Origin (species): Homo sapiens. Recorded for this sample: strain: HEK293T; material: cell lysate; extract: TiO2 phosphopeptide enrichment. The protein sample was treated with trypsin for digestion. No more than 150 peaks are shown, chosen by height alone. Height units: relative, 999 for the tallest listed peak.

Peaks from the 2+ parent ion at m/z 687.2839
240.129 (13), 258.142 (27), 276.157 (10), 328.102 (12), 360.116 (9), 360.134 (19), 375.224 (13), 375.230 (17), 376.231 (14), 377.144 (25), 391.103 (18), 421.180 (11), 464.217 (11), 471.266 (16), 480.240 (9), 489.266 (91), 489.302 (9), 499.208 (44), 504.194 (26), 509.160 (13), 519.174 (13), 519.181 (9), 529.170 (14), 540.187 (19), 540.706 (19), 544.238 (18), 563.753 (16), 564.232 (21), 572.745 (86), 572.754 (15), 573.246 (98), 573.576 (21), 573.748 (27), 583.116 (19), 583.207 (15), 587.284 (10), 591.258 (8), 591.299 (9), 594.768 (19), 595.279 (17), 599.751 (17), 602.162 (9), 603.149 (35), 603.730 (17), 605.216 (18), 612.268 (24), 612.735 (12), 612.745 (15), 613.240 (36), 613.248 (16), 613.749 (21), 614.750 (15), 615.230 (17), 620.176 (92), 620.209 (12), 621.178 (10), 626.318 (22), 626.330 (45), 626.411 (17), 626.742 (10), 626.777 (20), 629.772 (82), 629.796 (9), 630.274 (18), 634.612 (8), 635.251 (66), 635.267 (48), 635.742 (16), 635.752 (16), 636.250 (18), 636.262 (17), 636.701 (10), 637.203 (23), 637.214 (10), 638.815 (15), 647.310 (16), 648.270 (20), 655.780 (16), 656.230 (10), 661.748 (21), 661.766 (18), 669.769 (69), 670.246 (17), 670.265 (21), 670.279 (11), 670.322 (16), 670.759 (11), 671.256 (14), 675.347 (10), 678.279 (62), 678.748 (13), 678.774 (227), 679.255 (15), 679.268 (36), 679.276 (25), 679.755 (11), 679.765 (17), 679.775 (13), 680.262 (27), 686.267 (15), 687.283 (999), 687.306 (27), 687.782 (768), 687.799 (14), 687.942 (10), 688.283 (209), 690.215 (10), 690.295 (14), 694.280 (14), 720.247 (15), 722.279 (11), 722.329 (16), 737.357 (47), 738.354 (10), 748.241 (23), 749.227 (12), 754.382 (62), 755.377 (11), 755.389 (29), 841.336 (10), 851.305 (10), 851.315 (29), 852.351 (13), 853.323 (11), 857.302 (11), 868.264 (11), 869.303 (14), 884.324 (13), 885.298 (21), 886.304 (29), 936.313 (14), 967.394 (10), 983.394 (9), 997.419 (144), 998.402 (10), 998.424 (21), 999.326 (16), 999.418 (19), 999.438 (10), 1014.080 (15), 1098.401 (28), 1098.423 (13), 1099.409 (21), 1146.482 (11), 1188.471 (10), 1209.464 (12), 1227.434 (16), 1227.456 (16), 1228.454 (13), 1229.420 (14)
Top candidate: DNFY[+79.9663]QHNVEK
Match confidence: confident, 99%
PTMs: phosphorylation on Y4 | Explained intensity: 67% | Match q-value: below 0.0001 | Precursor neutral mass: 1372.553 Da | Order not shown by the fragments: none
Fragment ions: 258.14: y2-H2O; 276.16: y2; 360.12: b3-NH3; 375.22: y3; 377.14: b3; 391.10: internal-FY[+79.9663]; 471.27: y4-H2O; 489.27: y4; 499.21: y7++; 540.71: b8-H2O++; 564.23: y8-NH3++; 572.75: y8++; 573.25: y8++ isotope; 573.75: y8++ 2nd isotope; 602.16: b4-H2O; 603.15: b4-NH3; 605.22: b9-H2O++; 620.18: b4; 621.18: b4 isotope; 626.33: y5; 629.77: y9++; 630.27: y9++ isotope; 678.28: precursor-H2O++; 678.77: precursor-NH3++; 679.28: precursor-NH3++ isotope; 679.78: precursor-NH3++ 2nd isotope; 687.28: precursor++; 687.78: precursor++ isotope; 688.28: precursor++ 2nd isotope; 737.36: y6-NH3; 738.35: y6-NH3 isotope; 748.24: b5; 754.38: y6; 755.39: y6 isotope; 857.30: a6; 868.26: b6-NH3; 885.30: b6; 997.42: y7; 998.42: y7 isotope; 999.33: b7; 1098.40: b8; 1099.41: b8 isotope; 1227.46: b9; 1228.45: b9 isotope